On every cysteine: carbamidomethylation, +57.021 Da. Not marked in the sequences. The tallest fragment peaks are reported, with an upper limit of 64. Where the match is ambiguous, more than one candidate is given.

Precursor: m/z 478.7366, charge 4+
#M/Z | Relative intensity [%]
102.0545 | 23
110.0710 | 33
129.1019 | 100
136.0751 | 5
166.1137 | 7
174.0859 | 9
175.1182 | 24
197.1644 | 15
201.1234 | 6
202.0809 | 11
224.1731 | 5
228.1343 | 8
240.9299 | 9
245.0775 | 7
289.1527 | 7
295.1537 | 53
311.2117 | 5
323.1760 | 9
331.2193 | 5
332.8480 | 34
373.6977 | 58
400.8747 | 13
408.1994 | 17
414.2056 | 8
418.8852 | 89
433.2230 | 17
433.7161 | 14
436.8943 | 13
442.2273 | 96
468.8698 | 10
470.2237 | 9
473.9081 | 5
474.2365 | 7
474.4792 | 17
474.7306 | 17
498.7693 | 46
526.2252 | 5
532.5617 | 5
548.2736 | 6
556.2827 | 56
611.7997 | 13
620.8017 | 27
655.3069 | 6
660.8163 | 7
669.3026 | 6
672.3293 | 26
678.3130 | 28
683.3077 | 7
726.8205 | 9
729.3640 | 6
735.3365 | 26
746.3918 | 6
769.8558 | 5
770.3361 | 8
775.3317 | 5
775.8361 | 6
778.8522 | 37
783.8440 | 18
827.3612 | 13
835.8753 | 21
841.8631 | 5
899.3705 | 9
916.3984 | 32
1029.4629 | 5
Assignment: KLNSNDEDIHTANERR
Estimated probability: 0.99
Mods: none
Elemental formula: C76H126N28O30
Theoretical neutral mass: 1910.9195 Da
Precursor mass error: -1.1 ppm
Share of listed intensity explained: 69%
Cleavages seen: 12 of 15
Protein match: Argininosuccinate lyase (ASL, P04424)
Residues: 80-95
Taxon: Homo sapiens
Residues whose order the peaks leave open: K1-L2, A12-E14
Peak labels: 102.05 = Imm-E; 110.07 = Imm-H; 166.11 = y2(2+); 174.09 = int(NS-CO); 175.12 = y1; 202.08 = int(NS); 224.17 = b2-H2O; 228.13 = int(LN); 245.08 = int(DE); 295.15 = y7(3+); 323.18 = y5(2+); 331.22 = y2; 332.85 = y8(3+); 373.70 = y6(2+); 414.21 = y10(3+); 433.22 = y7-H2O(2+); 433.72 = y7-NH3(2+); 442.23 = y7(2+); 474.24 = precursor-H2O(4+); 474.48 = precursor-NH3(4+); 474.73 = precursor-NH3(4+) isotope; 498.77 = y8(2+); 556.28 = y9(2+); 611.80 = y10-H2O(2+); 620.80 = y10(2+); 655.31 = b6-NH3; 660.82 = b12-H2O(2+); 672.33 = b6; 678.31 = y11(2+); 726.82 = y12-NH3(2+); 729.36 = y6-NH3; 735.34 = y12(2+); 746.39 = y6; 769.86 = y13-H2O(2+); 770.34 = y13-NH3(2+); 778.85 = y13(2+); 827.36 = y14-NH3(2+); 835.88 = y14(2+); 899.37 = b8-NH3; 916.40 = b8

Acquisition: The sample was sourced from Homo sapiens. Acquired with HCD fragmentation.